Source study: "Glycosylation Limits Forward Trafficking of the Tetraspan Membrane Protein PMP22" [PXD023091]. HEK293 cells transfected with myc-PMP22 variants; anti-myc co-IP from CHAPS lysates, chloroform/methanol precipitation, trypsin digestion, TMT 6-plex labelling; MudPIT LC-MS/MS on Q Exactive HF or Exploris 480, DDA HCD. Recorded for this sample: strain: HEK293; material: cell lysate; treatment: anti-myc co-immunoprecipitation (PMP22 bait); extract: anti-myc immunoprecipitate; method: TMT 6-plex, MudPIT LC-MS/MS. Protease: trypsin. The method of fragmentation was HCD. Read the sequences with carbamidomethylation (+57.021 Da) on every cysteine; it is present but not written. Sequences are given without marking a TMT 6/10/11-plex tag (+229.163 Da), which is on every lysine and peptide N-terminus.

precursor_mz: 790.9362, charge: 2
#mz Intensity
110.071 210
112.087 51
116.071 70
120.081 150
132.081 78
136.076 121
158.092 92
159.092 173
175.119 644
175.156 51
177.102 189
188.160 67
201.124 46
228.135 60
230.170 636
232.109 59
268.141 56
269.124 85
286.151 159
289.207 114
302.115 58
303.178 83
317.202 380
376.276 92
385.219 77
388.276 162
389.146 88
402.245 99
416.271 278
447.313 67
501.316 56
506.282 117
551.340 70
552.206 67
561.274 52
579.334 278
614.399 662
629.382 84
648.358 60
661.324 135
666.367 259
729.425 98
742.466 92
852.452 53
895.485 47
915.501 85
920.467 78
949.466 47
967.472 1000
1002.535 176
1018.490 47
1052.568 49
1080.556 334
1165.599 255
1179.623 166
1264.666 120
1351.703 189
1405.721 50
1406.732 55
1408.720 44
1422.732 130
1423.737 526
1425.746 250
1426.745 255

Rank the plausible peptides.
#1 SVYSWDIVVQR: very strong, 99%

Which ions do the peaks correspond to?
- 112.087: Imm-R-17
- 136.076: Imm-Y
- 158.092: y1-17
- 159.092: Imm-W
- 175.119: y1
- 228.135: internal VQ
- 230.170: cleaved tag
- 286.151: y2-17
- 289.207: a1
- 302.115: internal WD
- 303.178: y2
- 317.202: b1
- 385.219: y3-17
- 388.276: a2
- 389.146: internal SWD
- 402.245: y3
- 416.271: b2
- 501.316: y4
- 551.340: a3
- 552.206: internal YSWD
- 579.334: b3
- 614.399: y5
- 648.358: b4-18
- 666.367: b4
- 729.425: y6
- 852.452: b5
- 915.501: y7
- 949.466: b6-18
- 967.472: b6
- 1002.535: y8
- 1052.568: a7
- 1080.556: b7
- 1165.599: y9
- 1179.623: b8
- 1264.666: y10

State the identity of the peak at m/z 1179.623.
The ion observed at m/z 1179.623 is b8. It represents the first 8 residues (SVYSWDIV), charge 1+.

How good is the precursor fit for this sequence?
theoretical_mz=790.9353; error=+1.1 ppm.

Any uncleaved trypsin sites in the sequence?
No missed sites.